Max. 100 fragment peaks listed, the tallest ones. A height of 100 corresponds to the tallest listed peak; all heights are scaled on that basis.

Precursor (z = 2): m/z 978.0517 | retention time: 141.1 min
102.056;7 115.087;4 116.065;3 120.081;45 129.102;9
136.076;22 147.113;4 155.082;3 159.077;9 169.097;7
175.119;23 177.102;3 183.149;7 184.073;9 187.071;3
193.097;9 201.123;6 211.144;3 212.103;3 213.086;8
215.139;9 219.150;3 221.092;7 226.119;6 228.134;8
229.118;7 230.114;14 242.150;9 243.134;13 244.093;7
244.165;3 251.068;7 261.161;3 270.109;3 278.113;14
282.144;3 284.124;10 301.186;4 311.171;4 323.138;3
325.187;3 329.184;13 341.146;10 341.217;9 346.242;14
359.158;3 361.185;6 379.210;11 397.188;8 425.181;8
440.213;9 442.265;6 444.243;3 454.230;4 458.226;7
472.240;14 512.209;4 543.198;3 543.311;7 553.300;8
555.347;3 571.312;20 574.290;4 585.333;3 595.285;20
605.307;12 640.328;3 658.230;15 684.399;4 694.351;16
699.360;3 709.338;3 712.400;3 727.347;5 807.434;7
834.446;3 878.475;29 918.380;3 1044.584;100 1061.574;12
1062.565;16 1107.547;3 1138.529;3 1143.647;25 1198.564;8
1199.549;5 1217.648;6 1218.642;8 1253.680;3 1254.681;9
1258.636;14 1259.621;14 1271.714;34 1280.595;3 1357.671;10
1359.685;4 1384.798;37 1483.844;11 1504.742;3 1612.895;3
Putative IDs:
* LETGAVIQVPLFINVGER (almost certain, 99%)
Formula: C89H147N23O26
Theoretical neutral mass: 1954.0888 Da
Mass error: +0.0 ppm
Bonds covered: 10 of 17
Protein match: Elongation factor P (D9Q98_003774, A0A9D4TRX2)
Residues: 187-204
Taxon: Chlorella vulgaris
Measured neutral mass: 1954.089 Da
Order taken from the database: L1-E2, T3-A5, P10-L11, F12-I13, N14-V15, G16-E17
Matched peaks:
1044.58: y9
120.08: immonium F
1384.80: y12
1271.71: y11
1143.65: y10
175.12: y1
571.31: b6
230.11: internal TGA
472.24: b5
329.18: internal TGAV
243.13: b2
1483.84: y13
215.14: a2
1254.68: y11-NH3
341.22: internal VIQ
228.13: internal GAV
553.30: b6-H2O
543.31: a6
102.06: immonium E
361.19: y3
684.40: b7
574.29: y5
454.23: b5-H2O
359.16: internal ETGA
834.45: y7
325.19: internal QVP
212.10: internal TGA-H2O
444.24: a5

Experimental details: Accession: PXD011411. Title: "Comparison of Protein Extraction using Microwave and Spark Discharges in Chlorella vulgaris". The specimen is from Chlorella vulgaris. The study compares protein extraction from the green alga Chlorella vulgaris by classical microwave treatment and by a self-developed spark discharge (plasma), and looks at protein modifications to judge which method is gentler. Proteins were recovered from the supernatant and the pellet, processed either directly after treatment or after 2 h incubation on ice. The sample: material: whole cells; treatment: spark discharge; extract: pellet; time: directly processed. The protein sample was treated with trypsin for digestion. Setup: Q Exactive, HCD.